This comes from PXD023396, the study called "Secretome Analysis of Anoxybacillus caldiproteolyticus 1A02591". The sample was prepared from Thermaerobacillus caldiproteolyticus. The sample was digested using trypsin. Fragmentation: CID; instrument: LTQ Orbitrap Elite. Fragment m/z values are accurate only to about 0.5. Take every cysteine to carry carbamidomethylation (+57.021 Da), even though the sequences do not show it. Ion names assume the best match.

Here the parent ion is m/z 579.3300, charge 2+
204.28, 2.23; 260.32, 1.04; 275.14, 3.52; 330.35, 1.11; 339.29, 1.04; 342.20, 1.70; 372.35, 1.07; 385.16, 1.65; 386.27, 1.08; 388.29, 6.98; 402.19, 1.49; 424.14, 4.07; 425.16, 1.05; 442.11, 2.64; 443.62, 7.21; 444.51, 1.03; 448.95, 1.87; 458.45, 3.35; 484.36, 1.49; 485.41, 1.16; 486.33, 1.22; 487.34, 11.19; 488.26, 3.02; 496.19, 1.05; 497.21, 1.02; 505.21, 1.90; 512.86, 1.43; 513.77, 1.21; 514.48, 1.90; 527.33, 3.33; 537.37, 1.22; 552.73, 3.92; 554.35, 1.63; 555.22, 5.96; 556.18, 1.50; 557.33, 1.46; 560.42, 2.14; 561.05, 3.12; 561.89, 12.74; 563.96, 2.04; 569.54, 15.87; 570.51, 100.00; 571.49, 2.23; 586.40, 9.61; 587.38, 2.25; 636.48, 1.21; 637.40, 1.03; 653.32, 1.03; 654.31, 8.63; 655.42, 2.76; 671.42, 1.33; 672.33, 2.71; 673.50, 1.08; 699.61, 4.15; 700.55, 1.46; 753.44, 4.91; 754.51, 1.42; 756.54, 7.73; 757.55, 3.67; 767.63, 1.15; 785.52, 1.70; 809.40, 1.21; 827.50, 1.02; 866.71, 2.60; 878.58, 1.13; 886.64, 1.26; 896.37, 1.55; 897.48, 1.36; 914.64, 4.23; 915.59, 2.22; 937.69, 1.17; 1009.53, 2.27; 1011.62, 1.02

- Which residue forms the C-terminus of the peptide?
  Lysine (K)

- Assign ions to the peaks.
  204.28: y2 +GK
275.14: y3 +A
388.29: y4 +I
487.34: y5 +V
586.40: y6 +V
699.61: y7 +L
756.54: y8 +G
914.64: y10 +GT
569.54: y6-NH3
442.11: b5-NH3
555.22: b6-NH3
654.31: b7-NH3
753.44: b8-NH3
570.51: parent-H2O++
488.26: y5 isotope
556.18: b6-NH3 isotope
587.38: y6 isotope
655.42: b7-NH3 isotope
700.55: y7 isotope
754.51: b8-NH3 isotope
757.55: y8 isotope
915.59: y10 isotope

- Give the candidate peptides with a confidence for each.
  QDGTGLVVIAGK
Confidence: almost certain
Alternatives: none

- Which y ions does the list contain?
  y2, y3, y4, y5, y6, y7, y8 and y10.